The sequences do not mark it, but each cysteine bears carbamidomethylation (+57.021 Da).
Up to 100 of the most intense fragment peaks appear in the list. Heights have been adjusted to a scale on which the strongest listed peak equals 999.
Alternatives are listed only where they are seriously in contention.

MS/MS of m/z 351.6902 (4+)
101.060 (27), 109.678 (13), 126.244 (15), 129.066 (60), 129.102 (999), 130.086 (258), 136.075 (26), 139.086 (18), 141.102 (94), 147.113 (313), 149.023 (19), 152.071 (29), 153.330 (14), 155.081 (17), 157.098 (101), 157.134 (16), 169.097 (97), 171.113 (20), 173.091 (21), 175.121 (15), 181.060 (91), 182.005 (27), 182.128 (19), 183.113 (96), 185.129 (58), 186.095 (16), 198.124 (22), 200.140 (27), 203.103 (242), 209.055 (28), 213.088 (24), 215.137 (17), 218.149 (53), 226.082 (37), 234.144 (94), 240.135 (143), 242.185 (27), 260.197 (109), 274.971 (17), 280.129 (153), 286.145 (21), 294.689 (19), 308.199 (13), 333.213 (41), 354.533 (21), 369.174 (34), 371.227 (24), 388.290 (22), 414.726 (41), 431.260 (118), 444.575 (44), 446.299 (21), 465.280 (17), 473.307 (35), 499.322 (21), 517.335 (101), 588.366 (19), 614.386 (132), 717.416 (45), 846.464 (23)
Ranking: {"ENVSKEEAEKIK": 0.99}
Chemical formula: C59H102N16O23
Monoisotopic mass: 1402.7304 Da
Precursor error: +0.9 ppm
Share of listed intensity explained: 49%
Bonds covered: 8 of 11
Neutral mass: 1402.732 Da
Order not shown by the fragments: E1-V3, S4-K5
Peak annotations: 147.113 y1; 260.197 y2; 388.290 y3; 517.335 y4; 588.366 y5; 294.689 y5^2+; 717.416 y6; 846.464 y7; 354.533 y9^3+; 129.102 y1-H2O; 130.086 y1-NH3; 242.185 y2-H2O; 499.322 y4-H2O; 414.726 y7-H2O^2+; 226.082 b2-H2O; 371.227 int(EKI)

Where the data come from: Conditions of this sample: material: cell pellet. Protease used: trypsin. The measurements were made on Q Exactive.